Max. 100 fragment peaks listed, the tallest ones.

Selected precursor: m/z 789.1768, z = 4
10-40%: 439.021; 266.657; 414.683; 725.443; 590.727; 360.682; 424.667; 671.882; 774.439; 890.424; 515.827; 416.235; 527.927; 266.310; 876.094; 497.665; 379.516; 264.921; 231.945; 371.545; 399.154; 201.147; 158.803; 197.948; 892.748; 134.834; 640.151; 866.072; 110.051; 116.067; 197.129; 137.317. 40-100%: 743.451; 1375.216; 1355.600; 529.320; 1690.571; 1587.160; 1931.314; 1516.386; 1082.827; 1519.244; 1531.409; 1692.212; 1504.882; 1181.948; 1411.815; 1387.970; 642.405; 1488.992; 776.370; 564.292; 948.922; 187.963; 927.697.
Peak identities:
ion	m/z
y4	564.29
y6	776.37
y7	890.42
b2	416.24
b3	529.32
b4	642.41
b5	743.45
b5-H2O	725.44
Suggested sequence: [TMT6plex]-DAILTITGAMATLNPPVLLENPDNQFR
Confidence: 0.90
Also possible: none in contention
PTMs: a TMT 6/10/11-plex tag on the N-terminus | Chemical formula: C137[13C]4H230N35[15N]O43S | Precursor error: +1.2 ppm | Bonds covered: 7 of 26 | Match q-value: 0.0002 | Neutral mass: 3152.678 Da | Order not fixed by the main ion series: D1-A2, I6-E20, P22-D23, N24-R27

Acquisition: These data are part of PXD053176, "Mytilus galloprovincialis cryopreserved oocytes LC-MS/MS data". The sample was obtained from Mytilus galloprovincialis. Experimental condition: material: oocytes; multiplexed conditions: seawater control, DMSO 1.5 M, ethylene glycol 1.5 M, each cryoprotectant with flash freezing or monitored slow freezing; fraction: 7. The proteins underwent trypsin digestion. Instrument = LTQ Orbitrap Elite.